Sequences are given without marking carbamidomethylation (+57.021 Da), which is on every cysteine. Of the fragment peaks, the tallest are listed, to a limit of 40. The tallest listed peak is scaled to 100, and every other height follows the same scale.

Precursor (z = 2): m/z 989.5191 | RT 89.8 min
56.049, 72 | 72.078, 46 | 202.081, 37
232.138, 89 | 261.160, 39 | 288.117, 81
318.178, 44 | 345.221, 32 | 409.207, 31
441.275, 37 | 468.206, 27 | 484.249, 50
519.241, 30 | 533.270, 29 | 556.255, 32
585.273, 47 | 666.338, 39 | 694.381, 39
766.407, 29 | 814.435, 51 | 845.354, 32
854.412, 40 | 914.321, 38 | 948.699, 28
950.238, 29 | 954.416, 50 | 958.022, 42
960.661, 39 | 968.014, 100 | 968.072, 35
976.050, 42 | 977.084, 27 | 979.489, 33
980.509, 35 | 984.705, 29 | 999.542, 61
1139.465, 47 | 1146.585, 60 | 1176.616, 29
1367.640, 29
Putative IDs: {"FLGETLK[Carbamyl]M[Oxidation]PVTEDLLGR": "very low"}
Peak annotations: 72.078 immonium V, 232.138 y2, 261.160 b2, 288.117 internal-GET, 318.178 b3, 345.221 y3, 441.275 y4-NH3, 533.270 internal-TLK[Carbamyl]M[Oxidation], 766.407 y13++, 814.435 b7-H2O, 979.489 b8, 980.509 p-H2O++, 999.542 y9, 1146.585 y10

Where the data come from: The sample was prepared from Haloferax mediterranei ATCC 33500. The sample was digested using trypsin. Ion dissociation was performed by CID.